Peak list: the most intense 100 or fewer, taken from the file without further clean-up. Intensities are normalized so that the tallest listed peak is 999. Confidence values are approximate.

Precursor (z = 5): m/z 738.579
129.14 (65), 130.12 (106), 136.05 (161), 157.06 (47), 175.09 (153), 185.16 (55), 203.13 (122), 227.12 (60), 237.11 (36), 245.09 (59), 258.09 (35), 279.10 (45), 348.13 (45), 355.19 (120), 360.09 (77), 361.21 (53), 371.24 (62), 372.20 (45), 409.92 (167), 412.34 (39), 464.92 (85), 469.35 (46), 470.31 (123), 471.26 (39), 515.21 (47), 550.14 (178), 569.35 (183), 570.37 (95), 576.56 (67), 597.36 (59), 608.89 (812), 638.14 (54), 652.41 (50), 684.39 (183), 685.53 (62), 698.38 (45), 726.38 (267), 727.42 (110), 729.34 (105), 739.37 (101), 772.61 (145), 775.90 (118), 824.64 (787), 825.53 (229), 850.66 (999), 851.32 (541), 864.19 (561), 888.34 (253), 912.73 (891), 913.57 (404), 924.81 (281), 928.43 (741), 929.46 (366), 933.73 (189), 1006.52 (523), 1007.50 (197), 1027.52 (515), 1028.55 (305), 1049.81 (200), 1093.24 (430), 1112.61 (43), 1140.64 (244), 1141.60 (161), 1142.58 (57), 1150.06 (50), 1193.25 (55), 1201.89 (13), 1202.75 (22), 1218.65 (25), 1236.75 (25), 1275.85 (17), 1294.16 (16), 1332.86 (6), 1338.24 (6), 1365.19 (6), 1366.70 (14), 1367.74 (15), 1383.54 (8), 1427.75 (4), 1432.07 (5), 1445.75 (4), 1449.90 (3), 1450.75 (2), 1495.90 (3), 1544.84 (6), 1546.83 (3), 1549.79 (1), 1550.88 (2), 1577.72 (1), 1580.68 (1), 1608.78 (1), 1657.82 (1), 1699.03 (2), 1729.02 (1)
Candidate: RVDVVDEDVLPEKNQEPPALARPDPGLSSSTTEK (confidence 0.90)
Mods: none
Formula: C157H258N44O58
Matched intensity: 64%
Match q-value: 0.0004
Protein's organism: Mus musculus
Precursor neutral mass: 3687.859 Da
Order not shown by the fragments: R1-D3, E7-D8, P11-E12, K13-E16, P18-L20, P23-D24, P25-S28, S29-K34
Assignments: y1-NH3 = 130.12 | y2-H2O = 258.09 | y3-NH3 = 360.09 | b3 = 371.24 | b8^2 = 464.92 | b4 = 470.31 | b4 iso1 = 471.26 | b5 = 569.35 | y17^3 = 576.56 | y18^3 = 608.89 | y6 = 652.41 | b6 = 684.39 | b6 iso1 = 685.53 | b21^3 = 772.61 | b22^3 = 824.64 | y24^3 = 850.66 | y17^2 = 864.19 | y25^3 = 888.34 | y18^2 = 912.73 | b8 = 928.43 | b8 iso1 = 929.46 | b16^2 = 933.73 | y10 = 1006.52 | y10 iso1 = 1007.50 | b9 = 1027.52 | b9 iso1 = 1028.55 | a10 = 1112.61 | b10 = 1140.64 | b10 iso1 = 1141.60 | y12 = 1218.65 | b12 = 1366.70 | b12 iso1 = 1367.74 | y14 = 1445.75

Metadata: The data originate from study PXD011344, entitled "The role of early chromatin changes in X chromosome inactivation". The origin of the sample is Mus musculus. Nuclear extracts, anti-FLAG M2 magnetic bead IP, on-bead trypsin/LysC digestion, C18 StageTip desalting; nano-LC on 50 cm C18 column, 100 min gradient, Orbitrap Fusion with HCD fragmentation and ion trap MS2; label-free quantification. Recorded for this sample: strain: TX1072 female embryonic stem cell line or derived clone; material: embryonic stem cell nuclear extract; extract: anti-FLAG immunoprecipitation, on-bead digest. enzyme=trypsin. MS2 spectra: HCD, acquired on Orbitrap Fusion. The fragment scans are low resolution (about ±0.5 m/z).